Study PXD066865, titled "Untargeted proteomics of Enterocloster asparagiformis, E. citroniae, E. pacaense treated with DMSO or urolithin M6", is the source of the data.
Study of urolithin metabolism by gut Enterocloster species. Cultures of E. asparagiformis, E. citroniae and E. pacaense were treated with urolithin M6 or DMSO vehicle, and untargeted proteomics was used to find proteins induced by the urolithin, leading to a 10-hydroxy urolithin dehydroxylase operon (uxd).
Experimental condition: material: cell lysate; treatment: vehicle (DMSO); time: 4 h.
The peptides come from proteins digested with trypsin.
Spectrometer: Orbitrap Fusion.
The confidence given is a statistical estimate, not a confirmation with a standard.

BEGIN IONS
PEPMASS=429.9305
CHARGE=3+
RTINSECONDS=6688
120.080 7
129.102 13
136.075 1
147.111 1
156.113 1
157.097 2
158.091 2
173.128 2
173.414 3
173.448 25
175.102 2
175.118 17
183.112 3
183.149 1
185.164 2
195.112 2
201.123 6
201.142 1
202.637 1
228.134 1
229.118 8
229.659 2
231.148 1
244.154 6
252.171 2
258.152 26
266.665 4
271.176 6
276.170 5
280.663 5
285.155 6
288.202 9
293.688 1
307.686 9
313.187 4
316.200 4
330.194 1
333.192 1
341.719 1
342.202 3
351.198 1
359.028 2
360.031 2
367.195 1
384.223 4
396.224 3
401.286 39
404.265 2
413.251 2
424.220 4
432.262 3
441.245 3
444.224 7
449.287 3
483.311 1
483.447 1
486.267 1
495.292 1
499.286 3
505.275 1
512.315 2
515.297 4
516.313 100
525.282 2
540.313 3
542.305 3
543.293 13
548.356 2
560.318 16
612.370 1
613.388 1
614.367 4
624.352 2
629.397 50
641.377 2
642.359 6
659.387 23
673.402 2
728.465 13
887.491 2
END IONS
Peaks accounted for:
175.118	y1
288.202	y2
401.286	y3
516.313	y4
629.397	y5
728.465	y6
276.170	b2
333.192	b3
432.262	b4
560.318	b5
280.663	b5++
659.387	b6
330.194	b6++
887.491	b8
158.091	y1-NH3
271.176	y2-NH3
499.286	y4-NH3
612.370	y5-NH3
542.305	b5-H2O
543.293	b5-NH3
641.377	b6-H2O
642.359	b6-NH3
404.265	a4
129.102	internal GV-CO
157.097	internal GV
201.123	internal LD-CO
228.134	internal VQ
229.118	internal LD
285.155	internal GVQ
342.202	internal LDL
384.223	internal GVQV
413.251	internal KGVQ
120.080	immonium F
ID: FKGVQVLDLLR
Conf.: 0.50
Not ruled out: FKGVQVLDLIR (confidence 0.50)
The sequence fits with Ile and with Leu.
Measured neutral mass: 1286.770 Da